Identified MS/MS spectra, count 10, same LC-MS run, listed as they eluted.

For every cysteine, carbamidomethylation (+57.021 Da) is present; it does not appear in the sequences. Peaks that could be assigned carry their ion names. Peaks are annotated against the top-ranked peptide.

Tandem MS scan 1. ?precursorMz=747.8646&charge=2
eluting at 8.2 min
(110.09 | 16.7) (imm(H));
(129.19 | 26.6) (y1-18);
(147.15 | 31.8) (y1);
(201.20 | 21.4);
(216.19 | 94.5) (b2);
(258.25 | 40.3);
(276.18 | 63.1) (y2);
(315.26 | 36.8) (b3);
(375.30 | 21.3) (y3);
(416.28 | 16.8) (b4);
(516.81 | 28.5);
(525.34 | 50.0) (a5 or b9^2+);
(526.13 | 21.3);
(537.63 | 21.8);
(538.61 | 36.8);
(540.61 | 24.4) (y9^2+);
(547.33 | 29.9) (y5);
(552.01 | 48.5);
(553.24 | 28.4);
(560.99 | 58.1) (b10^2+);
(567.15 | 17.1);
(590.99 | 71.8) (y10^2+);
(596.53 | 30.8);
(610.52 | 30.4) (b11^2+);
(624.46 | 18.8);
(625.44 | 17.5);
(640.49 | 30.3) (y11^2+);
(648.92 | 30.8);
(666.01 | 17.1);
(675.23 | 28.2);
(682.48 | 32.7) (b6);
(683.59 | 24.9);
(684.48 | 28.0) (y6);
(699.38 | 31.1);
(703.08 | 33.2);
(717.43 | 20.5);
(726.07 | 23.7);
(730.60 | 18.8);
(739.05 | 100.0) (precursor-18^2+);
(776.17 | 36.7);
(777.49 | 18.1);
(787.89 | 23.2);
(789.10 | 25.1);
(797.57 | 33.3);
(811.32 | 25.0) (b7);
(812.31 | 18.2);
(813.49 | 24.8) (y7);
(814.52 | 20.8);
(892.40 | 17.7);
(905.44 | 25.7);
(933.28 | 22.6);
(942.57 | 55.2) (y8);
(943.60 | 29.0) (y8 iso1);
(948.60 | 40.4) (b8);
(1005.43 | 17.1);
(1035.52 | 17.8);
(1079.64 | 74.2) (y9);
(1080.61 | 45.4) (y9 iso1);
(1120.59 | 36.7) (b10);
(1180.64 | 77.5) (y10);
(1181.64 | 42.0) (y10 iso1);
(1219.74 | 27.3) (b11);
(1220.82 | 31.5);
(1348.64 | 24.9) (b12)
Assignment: TNVTHEEHTAVEK (very strong)
Molecular formula: C62H99N19O24
Theoretical neutral mass: 1493.7110 Da
Share of listed intensity explained: 59%
Observed mass: 1493.715 Da

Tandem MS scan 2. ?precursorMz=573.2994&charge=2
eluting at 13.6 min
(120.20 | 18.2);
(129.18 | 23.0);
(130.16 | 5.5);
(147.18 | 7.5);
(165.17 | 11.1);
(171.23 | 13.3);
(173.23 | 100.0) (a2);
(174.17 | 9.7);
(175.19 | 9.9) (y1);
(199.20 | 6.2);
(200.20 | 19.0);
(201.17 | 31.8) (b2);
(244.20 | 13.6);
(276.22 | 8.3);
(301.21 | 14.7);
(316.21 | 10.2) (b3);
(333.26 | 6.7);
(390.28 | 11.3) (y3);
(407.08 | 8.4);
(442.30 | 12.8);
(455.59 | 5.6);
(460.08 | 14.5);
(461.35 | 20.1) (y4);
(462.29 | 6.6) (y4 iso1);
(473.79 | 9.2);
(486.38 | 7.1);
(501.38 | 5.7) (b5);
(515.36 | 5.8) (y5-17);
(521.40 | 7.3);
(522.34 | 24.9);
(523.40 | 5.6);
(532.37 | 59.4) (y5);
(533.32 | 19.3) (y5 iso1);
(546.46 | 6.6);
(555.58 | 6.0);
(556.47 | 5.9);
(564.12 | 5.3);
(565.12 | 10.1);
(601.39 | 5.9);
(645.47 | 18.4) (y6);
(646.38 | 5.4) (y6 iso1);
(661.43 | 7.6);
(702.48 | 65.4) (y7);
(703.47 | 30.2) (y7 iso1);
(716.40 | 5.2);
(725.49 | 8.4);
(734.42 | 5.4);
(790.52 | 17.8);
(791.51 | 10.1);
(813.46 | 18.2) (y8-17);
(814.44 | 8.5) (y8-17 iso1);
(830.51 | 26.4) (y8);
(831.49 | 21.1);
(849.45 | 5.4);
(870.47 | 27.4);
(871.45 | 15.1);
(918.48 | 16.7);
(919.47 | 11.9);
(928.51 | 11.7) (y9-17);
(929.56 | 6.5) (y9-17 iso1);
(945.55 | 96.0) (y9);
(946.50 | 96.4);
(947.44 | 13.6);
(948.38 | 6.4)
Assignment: TVDQGIAASQR (very strong)
Molecular formula: C46H80N16O18
Theoretical neutral mass: 1144.5836 Da
Share of listed intensity explained: 50%
Observed mass: 1144.584 Da

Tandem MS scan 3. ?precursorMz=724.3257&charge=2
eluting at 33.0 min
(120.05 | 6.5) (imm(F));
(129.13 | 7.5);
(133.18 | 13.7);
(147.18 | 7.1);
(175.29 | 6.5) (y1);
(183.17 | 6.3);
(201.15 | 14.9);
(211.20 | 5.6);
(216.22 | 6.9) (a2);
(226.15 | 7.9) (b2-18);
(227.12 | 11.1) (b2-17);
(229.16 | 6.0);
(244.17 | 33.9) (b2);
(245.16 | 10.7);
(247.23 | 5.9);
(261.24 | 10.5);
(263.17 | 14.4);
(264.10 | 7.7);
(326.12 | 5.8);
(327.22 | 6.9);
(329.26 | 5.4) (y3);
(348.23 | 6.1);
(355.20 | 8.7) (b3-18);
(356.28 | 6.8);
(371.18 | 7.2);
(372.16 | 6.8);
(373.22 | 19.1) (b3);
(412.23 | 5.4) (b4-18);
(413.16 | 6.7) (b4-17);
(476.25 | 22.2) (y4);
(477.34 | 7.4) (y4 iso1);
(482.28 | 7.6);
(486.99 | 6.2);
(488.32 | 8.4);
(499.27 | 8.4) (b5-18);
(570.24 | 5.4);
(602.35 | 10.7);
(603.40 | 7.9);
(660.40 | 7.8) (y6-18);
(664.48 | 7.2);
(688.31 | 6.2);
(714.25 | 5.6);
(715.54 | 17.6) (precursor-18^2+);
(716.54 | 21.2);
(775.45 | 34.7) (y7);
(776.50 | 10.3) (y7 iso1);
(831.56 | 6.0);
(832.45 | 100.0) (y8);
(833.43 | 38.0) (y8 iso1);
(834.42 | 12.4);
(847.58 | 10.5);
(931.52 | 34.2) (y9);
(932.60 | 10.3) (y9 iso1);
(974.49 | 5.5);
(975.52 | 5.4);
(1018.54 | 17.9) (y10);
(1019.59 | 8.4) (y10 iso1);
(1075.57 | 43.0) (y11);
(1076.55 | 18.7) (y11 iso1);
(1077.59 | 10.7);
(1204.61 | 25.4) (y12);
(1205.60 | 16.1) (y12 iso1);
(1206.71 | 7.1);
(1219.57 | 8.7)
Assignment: DQEGSVGPSDFGPR (very strong)
Molecular formula: C60H90N18O24
Theoretical neutral mass: 1446.6375 Da
Share of listed intensity explained: 64%
Observed mass: 1446.637 Da

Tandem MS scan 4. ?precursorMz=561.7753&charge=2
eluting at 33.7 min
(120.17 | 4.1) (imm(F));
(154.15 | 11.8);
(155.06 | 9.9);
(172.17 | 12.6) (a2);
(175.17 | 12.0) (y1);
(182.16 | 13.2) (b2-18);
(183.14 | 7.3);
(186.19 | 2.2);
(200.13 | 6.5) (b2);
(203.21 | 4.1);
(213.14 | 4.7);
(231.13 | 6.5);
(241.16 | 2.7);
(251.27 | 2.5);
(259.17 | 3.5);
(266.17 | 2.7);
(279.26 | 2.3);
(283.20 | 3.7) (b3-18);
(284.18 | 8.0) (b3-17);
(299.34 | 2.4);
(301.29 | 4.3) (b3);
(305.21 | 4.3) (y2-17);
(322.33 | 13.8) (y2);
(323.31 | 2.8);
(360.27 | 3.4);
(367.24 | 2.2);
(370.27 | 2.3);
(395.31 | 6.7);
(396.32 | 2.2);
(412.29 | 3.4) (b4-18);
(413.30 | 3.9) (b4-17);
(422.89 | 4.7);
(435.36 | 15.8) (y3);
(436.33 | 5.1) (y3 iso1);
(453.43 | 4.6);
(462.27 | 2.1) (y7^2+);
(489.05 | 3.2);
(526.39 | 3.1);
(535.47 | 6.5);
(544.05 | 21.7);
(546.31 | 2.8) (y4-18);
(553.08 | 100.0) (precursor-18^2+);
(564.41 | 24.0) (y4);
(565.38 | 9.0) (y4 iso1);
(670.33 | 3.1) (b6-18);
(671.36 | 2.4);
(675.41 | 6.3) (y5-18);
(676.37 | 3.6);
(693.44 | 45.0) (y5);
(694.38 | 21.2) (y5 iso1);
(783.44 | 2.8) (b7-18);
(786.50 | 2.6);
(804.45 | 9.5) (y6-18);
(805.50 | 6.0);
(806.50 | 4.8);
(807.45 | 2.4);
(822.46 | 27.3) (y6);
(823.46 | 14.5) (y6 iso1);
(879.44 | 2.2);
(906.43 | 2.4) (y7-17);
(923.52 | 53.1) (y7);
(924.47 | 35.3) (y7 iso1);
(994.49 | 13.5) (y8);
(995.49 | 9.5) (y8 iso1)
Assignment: QATEEELFR (very strong)
Molecular formula: C48H75N13O18
Theoretical neutral mass: 1121.5353 Da
Share of listed intensity explained: 77%
Observed mass: 1121.536 Da

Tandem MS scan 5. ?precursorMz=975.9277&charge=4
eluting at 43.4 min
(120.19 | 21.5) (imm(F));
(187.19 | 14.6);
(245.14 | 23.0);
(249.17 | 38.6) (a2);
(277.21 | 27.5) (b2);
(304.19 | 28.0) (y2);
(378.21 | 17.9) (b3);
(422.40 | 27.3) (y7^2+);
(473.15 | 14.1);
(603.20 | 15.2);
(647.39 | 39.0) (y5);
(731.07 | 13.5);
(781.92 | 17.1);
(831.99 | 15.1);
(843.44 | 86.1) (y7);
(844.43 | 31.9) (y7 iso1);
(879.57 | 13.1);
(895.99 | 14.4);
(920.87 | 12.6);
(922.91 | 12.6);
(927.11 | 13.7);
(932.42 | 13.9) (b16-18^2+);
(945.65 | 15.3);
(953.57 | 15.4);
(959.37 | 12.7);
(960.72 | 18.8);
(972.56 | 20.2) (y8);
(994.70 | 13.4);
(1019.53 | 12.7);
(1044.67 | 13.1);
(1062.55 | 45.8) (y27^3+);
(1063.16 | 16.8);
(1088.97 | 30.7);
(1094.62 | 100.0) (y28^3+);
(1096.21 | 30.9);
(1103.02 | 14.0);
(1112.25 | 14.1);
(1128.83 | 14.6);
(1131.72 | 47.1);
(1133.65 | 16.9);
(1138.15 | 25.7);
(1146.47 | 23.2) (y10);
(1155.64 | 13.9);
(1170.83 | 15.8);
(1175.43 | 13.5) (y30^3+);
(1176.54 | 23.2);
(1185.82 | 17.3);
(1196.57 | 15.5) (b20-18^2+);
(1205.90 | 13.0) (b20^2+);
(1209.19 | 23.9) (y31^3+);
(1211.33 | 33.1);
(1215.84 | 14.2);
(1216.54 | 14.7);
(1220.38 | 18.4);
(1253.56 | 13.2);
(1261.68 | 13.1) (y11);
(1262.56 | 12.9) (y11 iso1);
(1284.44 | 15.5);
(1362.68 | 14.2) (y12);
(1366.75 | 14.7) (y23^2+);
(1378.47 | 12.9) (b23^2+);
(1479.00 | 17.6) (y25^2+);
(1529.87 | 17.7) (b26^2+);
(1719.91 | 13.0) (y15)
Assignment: FETLEPEVSHEETEHSYHVEETDSSEPVVEDER (very strong)
Molecular formula: C165H242N42O68
Theoretical neutral mass: 3899.6770 Da
Share of listed intensity explained: 51%
Observed mass: 3899.682 Da

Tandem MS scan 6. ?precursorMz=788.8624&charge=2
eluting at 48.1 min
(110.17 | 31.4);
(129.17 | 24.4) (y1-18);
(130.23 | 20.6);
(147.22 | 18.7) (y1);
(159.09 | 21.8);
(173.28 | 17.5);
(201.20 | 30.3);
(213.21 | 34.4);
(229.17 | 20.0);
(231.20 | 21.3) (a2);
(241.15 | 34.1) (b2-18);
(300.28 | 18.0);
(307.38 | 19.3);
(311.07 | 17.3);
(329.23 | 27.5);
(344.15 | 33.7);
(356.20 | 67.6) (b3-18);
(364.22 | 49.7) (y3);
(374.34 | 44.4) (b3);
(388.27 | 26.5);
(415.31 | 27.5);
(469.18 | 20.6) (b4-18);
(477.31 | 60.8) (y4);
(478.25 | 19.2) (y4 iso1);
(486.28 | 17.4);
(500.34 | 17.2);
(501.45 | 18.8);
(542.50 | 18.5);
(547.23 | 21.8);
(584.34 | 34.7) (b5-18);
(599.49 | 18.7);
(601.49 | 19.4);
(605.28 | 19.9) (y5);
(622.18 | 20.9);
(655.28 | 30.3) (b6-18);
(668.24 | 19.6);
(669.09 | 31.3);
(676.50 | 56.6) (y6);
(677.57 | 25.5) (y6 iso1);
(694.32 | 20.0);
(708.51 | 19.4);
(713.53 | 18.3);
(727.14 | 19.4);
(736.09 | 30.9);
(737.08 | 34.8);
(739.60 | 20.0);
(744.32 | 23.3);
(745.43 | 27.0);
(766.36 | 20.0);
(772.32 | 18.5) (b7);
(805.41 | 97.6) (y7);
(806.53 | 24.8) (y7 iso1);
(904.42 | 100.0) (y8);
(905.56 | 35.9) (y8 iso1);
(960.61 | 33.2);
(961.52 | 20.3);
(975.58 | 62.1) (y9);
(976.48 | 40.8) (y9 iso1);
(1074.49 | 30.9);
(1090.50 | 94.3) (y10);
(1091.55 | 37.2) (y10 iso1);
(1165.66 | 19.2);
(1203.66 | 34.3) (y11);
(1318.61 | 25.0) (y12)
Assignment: EEDLDAVEAQIGCK (very strong)
Molecular formula: C64H105N17O27S
Theoretical neutral mass: 1575.7087 Da
Share of listed intensity explained: 55%
Observed mass: 1575.710 Da

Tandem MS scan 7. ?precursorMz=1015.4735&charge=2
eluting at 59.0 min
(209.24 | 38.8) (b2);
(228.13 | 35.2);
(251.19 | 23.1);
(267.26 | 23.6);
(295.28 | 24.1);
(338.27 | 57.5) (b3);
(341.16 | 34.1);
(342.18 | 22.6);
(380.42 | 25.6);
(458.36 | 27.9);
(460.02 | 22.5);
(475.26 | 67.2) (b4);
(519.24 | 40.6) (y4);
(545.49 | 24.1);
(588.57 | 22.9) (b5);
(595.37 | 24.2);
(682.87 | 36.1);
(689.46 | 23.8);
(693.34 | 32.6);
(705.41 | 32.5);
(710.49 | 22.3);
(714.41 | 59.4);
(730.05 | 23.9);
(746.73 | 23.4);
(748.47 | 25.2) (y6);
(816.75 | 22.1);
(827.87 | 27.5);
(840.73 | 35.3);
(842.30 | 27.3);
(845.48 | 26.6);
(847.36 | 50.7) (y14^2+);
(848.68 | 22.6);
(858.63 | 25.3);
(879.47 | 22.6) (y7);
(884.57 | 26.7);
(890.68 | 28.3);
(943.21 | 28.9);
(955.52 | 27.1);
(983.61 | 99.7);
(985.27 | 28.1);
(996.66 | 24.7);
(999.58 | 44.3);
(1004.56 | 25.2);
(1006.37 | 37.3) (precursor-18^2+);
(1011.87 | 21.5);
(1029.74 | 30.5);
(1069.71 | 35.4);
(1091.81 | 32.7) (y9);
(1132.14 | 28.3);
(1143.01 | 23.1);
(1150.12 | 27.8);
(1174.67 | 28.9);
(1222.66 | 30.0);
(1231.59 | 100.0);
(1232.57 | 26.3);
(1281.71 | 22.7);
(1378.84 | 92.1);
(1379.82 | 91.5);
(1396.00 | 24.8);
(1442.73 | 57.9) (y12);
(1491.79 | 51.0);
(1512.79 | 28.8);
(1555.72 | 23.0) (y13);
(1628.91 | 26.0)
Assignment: AHEHIFGM[Oxidation]VLMNDWSAR (strong)
Molecular formula: C89H132N26O25S2
Theoretical neutral mass: 2028.9298 Da
Share of listed intensity explained: 21%
Observed mass: 2028.932 Da

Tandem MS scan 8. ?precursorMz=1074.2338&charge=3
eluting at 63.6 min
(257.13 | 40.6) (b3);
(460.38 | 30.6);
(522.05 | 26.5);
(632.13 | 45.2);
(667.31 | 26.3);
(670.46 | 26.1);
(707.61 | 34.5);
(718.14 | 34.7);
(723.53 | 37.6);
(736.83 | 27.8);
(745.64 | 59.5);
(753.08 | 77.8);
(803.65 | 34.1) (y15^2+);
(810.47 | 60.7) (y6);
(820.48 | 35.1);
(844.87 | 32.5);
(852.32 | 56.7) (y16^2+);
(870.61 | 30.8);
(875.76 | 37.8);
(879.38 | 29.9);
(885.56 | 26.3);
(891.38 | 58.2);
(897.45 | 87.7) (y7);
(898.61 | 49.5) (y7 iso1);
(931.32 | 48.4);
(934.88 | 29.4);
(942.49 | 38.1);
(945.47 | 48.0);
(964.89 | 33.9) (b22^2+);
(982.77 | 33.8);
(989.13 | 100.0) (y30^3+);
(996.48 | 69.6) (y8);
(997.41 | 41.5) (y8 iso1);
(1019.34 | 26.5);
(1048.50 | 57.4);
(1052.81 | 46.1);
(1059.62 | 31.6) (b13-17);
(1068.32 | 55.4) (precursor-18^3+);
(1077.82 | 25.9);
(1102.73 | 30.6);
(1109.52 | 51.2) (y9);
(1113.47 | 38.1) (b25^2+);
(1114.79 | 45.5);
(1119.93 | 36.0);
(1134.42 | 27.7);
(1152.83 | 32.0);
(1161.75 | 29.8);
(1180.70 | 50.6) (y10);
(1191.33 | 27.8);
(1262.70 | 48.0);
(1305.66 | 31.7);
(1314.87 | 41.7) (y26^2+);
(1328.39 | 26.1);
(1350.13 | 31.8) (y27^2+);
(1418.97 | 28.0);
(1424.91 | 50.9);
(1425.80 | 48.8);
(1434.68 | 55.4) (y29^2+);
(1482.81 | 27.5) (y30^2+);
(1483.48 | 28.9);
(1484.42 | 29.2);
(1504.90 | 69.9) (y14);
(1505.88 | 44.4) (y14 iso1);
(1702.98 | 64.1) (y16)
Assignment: QGAPPAAGQGGALVELTPTPGGLALVSPYHTHR (strong)
Molecular formula: C143H226N42O43
Theoretical neutral mass: 3219.6789 Da
Share of listed intensity explained: 42%
Observed mass: 3219.680 Da

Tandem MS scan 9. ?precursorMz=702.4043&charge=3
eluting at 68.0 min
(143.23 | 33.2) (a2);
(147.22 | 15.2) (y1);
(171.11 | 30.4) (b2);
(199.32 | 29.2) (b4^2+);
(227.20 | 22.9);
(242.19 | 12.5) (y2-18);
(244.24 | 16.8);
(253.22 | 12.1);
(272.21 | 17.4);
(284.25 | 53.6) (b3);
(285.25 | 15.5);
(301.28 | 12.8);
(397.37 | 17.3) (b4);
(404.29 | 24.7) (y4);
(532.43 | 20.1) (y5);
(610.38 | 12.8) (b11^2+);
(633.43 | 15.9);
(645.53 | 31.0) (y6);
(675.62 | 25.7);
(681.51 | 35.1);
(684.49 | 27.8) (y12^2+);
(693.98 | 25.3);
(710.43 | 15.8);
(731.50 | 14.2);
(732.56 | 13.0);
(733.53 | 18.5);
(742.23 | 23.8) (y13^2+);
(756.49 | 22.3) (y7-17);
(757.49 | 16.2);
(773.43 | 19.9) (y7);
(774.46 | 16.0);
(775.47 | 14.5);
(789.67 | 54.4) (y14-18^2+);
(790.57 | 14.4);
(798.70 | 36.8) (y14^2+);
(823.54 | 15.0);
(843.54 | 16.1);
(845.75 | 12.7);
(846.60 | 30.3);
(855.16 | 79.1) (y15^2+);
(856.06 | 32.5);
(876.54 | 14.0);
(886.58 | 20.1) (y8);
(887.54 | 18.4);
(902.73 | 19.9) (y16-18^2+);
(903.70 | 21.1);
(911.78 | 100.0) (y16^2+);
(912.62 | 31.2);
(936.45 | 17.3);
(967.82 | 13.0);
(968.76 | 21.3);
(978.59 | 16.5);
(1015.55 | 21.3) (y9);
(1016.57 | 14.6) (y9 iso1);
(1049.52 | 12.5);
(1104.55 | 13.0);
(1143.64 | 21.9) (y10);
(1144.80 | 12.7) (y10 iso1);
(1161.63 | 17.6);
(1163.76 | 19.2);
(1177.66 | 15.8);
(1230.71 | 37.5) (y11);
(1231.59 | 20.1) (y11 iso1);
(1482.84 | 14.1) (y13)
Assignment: GLILLIDHSQELQLQSGLK (very strong)
Molecular formula: C94H161N25O29
Theoretical neutral mass: 2104.1892 Da
Share of listed intensity explained: 56%
Observed mass: 2104.191 Da

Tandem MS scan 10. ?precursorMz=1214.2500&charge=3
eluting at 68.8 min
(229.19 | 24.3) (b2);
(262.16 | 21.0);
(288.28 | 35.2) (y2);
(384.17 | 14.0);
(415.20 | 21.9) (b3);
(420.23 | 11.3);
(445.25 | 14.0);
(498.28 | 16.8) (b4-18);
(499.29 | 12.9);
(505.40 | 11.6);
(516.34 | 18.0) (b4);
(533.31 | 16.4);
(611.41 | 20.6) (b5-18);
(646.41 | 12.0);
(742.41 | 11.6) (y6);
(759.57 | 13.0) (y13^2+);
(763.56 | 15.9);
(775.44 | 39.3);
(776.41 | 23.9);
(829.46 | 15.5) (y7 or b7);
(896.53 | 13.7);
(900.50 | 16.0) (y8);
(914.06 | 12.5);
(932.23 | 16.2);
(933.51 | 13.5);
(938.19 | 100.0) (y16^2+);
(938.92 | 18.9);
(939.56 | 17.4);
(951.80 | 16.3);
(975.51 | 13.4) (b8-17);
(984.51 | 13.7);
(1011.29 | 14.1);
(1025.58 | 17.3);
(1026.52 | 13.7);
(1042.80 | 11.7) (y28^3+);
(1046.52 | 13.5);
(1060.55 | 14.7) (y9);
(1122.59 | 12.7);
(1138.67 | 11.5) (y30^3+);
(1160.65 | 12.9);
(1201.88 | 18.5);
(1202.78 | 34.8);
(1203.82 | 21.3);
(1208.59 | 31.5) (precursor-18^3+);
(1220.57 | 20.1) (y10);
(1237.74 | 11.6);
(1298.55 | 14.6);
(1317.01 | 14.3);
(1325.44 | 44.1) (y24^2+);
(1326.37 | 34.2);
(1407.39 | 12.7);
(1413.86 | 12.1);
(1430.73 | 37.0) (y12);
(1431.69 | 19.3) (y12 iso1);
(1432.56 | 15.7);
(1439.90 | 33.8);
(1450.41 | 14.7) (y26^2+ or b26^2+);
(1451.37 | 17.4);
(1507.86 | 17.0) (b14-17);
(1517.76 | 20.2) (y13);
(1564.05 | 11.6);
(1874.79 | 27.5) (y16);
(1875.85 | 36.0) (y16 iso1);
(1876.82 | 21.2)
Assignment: NNWTLLSYPGAGHLIEPPYSPLCCASTTHDLR (strong)
Molecular formula: C161H242N44O49S2
Theoretical neutral mass: 3639.7239 Da
Share of listed intensity explained: 48%
Observed mass: 3639.728 Da

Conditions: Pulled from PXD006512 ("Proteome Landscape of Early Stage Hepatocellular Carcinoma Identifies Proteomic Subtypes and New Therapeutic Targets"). The sample originates from Homo sapiens. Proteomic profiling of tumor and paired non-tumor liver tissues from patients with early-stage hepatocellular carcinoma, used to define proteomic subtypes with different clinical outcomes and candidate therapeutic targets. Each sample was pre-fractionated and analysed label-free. Protein digestion was performed with trypsin. The spectra come from Orbitrap Fusion, and fragmentation was by HCD. The fragment scans are low resolution (about ±0.5 m/z).